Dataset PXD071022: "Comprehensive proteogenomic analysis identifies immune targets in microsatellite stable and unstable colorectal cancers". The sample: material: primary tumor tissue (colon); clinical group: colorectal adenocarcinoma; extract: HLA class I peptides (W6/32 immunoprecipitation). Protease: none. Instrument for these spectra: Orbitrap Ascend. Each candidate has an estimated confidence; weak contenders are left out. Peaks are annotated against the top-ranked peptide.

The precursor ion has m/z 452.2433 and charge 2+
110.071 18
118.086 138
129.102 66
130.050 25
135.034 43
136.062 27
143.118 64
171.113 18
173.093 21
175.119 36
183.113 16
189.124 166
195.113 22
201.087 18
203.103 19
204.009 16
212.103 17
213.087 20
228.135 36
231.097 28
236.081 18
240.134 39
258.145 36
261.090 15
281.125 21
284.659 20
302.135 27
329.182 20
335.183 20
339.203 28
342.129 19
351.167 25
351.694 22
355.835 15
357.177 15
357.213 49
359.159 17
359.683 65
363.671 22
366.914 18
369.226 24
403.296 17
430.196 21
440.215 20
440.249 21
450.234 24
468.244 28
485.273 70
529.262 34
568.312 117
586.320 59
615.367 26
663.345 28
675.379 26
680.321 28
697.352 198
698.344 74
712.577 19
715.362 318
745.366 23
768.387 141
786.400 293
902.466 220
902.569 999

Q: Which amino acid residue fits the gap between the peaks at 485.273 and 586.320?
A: The observed gap, 101.047, agrees with the residue mass of threonine (T), 101.048.

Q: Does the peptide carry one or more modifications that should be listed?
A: The answer is no.

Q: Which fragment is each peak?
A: 118.086 (y1 +V), 189.124 (y2 +A), 258.145 (b2 +KE), 357.213 (b3 +V), 485.273 (b4 +Q), 586.320 (b5 +T), 715.362 (b6 +E), 786.400 (b7 +A), 171.113 (y2-H2O), 529.262 (y5-H2O), 240.134 (b2-H2O), 339.203 (b3-H2O), 468.244 (b4-NH3), 568.312 (b5-H2O), 284.659 (b5-H2O^2+), 697.352 (b6-H2O), 768.387 (b7-H2O), 173.093 (int EA-CO), 201.087 (int EA), 203.103 (int TE-CO), 213.087 (int TE-H2O), 228.135 (int VQ), 231.097 (int TE), 302.135 (int TEA), 329.182 (int VQT), 357.177 (int EVQ), 359.159 (int QTE), 430.196 (int QTEA)

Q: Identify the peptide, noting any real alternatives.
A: KEVQTEAV
Probability: 99%

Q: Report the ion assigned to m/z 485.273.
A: At m/z 485.273 the ion is b4, which denotes the first 4 residues (KEVQ), charge 1+.

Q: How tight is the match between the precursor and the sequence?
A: +1.3 ppm, based on a calculated m/z of 452.2427.

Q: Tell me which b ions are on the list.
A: b2, b3, b4, b5, b6 and b7.